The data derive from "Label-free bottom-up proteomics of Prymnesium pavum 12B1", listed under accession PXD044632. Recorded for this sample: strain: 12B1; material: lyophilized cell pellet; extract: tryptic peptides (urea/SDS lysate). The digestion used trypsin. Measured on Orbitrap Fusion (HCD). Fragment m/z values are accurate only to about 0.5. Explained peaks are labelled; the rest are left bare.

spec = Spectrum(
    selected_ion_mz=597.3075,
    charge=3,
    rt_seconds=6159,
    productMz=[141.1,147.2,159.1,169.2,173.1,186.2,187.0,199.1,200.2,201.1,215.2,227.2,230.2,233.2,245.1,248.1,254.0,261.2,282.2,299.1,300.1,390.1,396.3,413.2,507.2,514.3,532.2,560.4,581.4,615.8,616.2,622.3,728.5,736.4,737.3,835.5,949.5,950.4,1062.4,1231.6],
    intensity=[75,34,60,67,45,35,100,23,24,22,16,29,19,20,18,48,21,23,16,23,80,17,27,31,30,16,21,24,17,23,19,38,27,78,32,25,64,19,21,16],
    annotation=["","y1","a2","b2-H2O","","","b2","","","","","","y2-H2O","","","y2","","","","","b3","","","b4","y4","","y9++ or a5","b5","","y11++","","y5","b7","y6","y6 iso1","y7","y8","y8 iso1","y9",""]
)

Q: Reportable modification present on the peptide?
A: Yes, namely carbamidomethylation on C13.

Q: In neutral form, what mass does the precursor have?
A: Applying (m/z − 1.00728) × 3 yields 1788.901 Da.

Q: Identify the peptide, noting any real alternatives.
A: GELLFPAINVNDC[+57.0215]VTK [99%]

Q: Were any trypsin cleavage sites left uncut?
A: None.

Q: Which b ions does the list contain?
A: b2, b3, b4, b5 and b7.